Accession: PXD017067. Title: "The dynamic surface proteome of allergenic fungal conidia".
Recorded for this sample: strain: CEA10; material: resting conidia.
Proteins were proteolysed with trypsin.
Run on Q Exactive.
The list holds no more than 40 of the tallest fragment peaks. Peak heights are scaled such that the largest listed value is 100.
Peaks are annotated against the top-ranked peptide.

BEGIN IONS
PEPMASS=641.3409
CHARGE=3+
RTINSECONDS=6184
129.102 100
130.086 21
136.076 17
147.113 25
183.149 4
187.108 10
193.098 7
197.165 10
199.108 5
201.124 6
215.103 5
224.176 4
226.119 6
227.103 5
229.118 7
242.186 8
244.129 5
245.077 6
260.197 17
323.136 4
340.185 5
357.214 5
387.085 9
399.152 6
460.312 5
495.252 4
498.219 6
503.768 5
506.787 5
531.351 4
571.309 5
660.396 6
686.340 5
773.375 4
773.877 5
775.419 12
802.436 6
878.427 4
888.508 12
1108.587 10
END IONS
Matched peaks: 129.102 y1-H2O | 147.113 y1 | 130.086 y1-NH3 | 260.197 y2 | 136.076 imm(Y) | 775.419 y7 | 888.508 y8 | 187.108 internal-DV-CO | 1108.587 y10 | 242.186 b2 | 229.118 internal-LD | 245.077 internal-DE | 660.396 y6 | 201.124 internal-TV | 460.312 y4 | 571.309 b5 | 686.340 b6 | 244.129 internal-DK | 215.103 internal-DV | 773.877 b14-H2O++ M+1 | 340.185 b3-NH3 | 357.214 b3 | 773.375 b14-H2O++ | 224.176 b2-H2O | 531.351 y5
Peptide matches: {"KLDVDDKGYLDEATVIK": 0.99}
Calculated monoisotopic mass: 1921.0044 Da
Protein: Fimbrin (AFUA_2G07420, Q4X275)
Position in protein: 27-43
Neutral mass: 1921.001 Da